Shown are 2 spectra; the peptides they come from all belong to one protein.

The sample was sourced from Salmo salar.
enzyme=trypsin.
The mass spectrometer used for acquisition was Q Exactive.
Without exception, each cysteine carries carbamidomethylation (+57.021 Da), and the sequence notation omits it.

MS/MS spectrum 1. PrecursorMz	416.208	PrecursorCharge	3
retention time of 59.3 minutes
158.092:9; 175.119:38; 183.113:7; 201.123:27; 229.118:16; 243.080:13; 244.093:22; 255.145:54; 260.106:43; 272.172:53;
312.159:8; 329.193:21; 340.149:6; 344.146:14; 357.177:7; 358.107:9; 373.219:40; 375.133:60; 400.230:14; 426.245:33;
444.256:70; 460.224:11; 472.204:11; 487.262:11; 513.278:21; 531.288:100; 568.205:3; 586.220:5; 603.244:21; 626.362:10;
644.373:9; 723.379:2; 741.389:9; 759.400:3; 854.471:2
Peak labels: 175.119 is y1+; 272.172 is y2+; 373.219 is y3+; 444.256 is y4+; 531.288 is y5+; 644.373 is y6+; 759.400 is y7+; 260.106 is b2+; 375.133 is b3+; 603.244 is b5+; 158.092 is y1-NH3+; 255.145 is y2-NH3+; 426.245 is y4-H2O+; 513.278 is y5-H2O+; 626.362 is y6-H2O+; 741.389 is y7-H2O+; 854.471 is y8-H2O+; 243.080 is b2-NH3+; 358.107 is b3-NH3+; 586.220 is b5-NH3+; 183.113 is internal-LS-H2O; 201.123 is internal-LS; 229.118 is internal-DI; 244.093 is internal-QD; 344.146 is internal-DID; 357.177 is internal-QDI; 472.204 is internal-QDID
Plausible peptides: {"MQDIDLSATPR": "near certain"}

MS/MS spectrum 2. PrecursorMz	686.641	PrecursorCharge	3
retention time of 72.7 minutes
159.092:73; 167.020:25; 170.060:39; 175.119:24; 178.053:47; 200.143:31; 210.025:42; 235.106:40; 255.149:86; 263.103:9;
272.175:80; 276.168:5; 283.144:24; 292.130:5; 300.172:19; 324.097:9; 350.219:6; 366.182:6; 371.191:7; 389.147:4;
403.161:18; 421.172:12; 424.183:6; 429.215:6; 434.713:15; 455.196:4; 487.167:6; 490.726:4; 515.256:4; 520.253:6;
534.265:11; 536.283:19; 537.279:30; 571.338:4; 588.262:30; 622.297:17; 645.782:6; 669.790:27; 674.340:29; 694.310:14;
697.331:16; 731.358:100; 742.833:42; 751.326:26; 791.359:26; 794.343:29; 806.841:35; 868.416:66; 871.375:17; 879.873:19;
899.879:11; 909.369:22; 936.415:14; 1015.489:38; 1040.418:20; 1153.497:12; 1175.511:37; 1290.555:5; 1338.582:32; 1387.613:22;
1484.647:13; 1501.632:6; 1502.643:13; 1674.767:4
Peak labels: 175.119 is y1+; 276.168 is y2+; 537.279 is y4+; 674.340 is y5+; 731.358 is y6+; 366.182 is y6++; 868.416 is y7+; 434.713 is y7++; 1015.489 is y8+; 1175.511 is y9+; 588.262 is y9++; 1338.582 is y10+; 669.790 is y10++; 1501.632 is y11+; 751.326 is y11++; 879.873 is y13++; 936.415 is y14++; 300.172 is b2+; 429.215 is b3+; 520.253 is y4-NH3+; 806.841 is y12-NH3++; 871.375 is y13-NH3++; 272.175 is a2+; 292.130 is internal-QY; 371.191 is internal-LEQ; 403.161 is internal-EQY-H2O; 421.172 is internal-EQY; 455.196 is internal-QYY; 487.167 is internal-YYC; 159.092 is imm. W
Plausible peptides: {"WLEQYYCFHGHNFTR": "near certain"}

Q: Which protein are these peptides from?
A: Hemopexin (hpxb, A0A1S3MVQ2).

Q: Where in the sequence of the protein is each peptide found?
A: WLEQYYCFHGHNFTR (203-217), MQDIDLSATPR (369-379).

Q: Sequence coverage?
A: Residues covered: 26; residues in the protein: 440; coverage: 6%.